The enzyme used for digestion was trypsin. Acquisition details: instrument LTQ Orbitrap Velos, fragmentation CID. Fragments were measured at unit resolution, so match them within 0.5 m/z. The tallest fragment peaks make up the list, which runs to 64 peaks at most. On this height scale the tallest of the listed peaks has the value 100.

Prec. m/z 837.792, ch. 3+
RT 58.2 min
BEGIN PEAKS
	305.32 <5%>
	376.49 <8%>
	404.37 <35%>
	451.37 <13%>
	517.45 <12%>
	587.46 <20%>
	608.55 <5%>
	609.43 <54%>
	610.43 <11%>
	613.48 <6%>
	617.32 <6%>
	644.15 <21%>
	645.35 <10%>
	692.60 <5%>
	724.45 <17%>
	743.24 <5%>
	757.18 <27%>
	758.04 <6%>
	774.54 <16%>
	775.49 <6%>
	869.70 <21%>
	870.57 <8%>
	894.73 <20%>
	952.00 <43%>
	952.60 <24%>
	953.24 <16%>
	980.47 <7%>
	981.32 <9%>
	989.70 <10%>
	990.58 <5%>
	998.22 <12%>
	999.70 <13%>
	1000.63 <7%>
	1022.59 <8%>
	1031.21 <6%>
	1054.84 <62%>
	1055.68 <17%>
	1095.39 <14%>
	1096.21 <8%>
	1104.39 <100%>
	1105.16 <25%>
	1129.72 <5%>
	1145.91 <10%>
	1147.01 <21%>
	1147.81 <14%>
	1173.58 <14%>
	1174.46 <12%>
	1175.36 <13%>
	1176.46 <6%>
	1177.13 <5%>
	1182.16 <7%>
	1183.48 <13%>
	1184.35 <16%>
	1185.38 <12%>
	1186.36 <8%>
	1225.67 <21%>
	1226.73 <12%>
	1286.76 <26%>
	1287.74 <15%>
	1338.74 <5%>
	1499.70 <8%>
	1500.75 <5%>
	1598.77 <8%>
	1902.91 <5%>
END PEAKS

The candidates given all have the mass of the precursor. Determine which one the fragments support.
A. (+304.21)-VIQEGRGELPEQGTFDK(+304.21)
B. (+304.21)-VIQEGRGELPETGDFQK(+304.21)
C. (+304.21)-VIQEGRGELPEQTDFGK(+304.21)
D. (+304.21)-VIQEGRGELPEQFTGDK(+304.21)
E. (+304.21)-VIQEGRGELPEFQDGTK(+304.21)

The answer is (+304.21)-VIQEGRGELPEFQDGTK(+304.21), option E. Series b and y, matched ions: 19 for A, 19 for B, 19 for C, 21 for D and 26 for E.

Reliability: 99%
Annotated peaks:
305.32 y3++
404.37 b1
451.37 y1
517.45 b2
587.46 b8++
609.43 y3
610.43 y3 M+1
613.48 y8++
644.15 b9++
692.60 b10++
724.45 y4
757.18 b11++
774.54 b4
775.49 b4 M+1
869.70 y13++
894.73 b13++
952.00 b14++
980.47 b15++
998.22 y15++
999.70 y6
1000.63 y6 M+1
1031.21 b16++
1054.84 y16++
1173.58 b8
1174.46 b8 M+1
1225.67 y8
1226.73 y8 M+1
1286.76 b9
1287.74 b9 M+1
1338.74 y9
1902.91 b14